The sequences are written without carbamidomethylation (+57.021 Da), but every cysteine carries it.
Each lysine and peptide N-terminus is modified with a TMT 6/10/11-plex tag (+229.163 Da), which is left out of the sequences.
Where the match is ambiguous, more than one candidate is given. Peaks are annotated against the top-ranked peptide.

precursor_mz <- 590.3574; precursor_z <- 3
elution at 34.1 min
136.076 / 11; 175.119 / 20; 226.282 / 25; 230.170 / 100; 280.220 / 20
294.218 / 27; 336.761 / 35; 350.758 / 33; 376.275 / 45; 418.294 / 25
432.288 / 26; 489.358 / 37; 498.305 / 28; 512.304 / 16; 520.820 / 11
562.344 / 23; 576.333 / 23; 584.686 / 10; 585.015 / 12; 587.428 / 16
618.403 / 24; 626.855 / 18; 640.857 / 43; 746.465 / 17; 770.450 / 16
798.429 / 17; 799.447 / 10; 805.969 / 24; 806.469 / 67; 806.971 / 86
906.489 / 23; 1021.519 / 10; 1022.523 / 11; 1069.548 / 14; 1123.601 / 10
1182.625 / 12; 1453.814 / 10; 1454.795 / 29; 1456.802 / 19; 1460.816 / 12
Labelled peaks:
m/z 376.28: y1 +K
m/z 489.36: y2 +L
m/z 618.40: y3 +E
m/z 746.47: y4 +Q
m/z 906.49: y5 +C
m/z 1069.55: y6 +Y
m/z 1182.63: y7 +L
m/z 587.43: b1 +K
m/z 294.22: b1^2
m/z 350.76: b2^2 +L
m/z 432.29: b3^2 +Y
m/z 512.30: b4^2 +C
m/z 576.33: b5^2 +Q
m/z 640.86: b6^2 +E
m/z 584.69: prec-NH3^3
m/z 136.08: Imm-Y
m/z 230.17: tag ion
m/z 585.02: prec-NH3^3 13C
Peptide candidates:
* KLYCQELK [99%]
Chemical formula: C72[13C]12H140N15[15N]3O20S
Calculated mass: 1768.0526 Da
Precursor error: -1.2 ppm
Matched intensity: 48%
Cleavages seen: 7 of 7
Protein: Guanine nucleotide-binding protein-like 3 (GNL3, Q9BVP2)
Protein's organism: Homo sapiens

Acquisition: Sample origin: Homo sapiens. Sample details: strain: SaOS-2; material: osteosarcoma cells; tmt mix: MST4 overexpression and empty vector control, three replicates each. Protease: trypsin. Tandem mass spectra were obtained on Orbitrap Fusion by means of HCD fragmentation.